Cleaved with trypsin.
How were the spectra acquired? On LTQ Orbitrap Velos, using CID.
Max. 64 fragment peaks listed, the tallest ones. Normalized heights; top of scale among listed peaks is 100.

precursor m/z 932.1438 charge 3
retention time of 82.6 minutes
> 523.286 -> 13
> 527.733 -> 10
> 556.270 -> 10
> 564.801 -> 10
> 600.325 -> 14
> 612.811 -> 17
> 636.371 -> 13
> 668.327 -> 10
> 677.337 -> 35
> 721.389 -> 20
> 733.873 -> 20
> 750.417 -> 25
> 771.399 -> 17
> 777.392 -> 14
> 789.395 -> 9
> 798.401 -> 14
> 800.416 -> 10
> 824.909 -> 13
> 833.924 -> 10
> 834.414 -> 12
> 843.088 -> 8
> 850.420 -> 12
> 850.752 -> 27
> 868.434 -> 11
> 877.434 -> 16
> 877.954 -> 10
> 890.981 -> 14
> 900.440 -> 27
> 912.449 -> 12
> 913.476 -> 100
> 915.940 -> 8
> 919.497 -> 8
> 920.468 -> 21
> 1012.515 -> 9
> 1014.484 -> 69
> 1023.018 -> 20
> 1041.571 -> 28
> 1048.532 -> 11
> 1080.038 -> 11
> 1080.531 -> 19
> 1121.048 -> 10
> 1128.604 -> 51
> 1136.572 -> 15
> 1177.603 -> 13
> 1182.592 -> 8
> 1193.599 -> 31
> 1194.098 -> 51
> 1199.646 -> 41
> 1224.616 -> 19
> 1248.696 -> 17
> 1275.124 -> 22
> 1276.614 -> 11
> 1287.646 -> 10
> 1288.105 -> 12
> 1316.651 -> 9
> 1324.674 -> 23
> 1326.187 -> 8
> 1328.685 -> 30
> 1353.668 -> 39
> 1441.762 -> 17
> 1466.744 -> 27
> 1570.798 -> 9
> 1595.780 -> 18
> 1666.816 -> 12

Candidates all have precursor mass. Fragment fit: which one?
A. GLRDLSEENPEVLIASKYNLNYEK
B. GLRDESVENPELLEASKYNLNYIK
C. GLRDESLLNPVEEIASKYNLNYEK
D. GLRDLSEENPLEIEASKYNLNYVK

D, i.e. GLRDLSEENPLEIEASKYNLNYVK.

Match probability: 0.99
Fragment annotation: y(4) at 523.29, b(10)^2 at 556.27, y(9)^2 at 564.80, y(10)^2 at 600.33, b(11)^2 at 612.81, y(5) at 636.37, b(12)-H2O^2 at 668.33, b(12)^2 at 677.34, y(12)^2 at 721.39, b(13)^2 at 733.87, y(6) at 750.42, b(7) at 771.40, y(13)-NH3^2 at 777.39, b(14)-H2O^2 at 789.40, b(14)^2 at 798.40, b(15)-H2O^2 at 824.91, b(15)^2 at 833.92, b(16)-H2O^2 at 868.43, b(16)^2 at 877.43, y(15)^2 at 890.98, b(8) at 900.44, y(7) at 913.48, y(17)^2 at 1012.52, b(9) at 1014.48, b(18)^2 at 1023.02, y(8) at 1041.57, b(19)^2 at 1080.04, b(19)^2 iso1 at 1080.53, y(9) at 1128.60, b(20)^2 at 1136.57, b(21)^2 at 1193.60, b(21)^2 iso1 at 1194.10, y(10) at 1199.65, b(11) at 1224.62, b(22)^2 at 1275.12, b(23)^2 at 1324.67, y(11) at 1328.69, b(12) at 1353.67, y(12) at 1441.76, b(13) at 1466.74, y(13) at 1570.80, b(14) at 1595.78, b(15) at 1666.82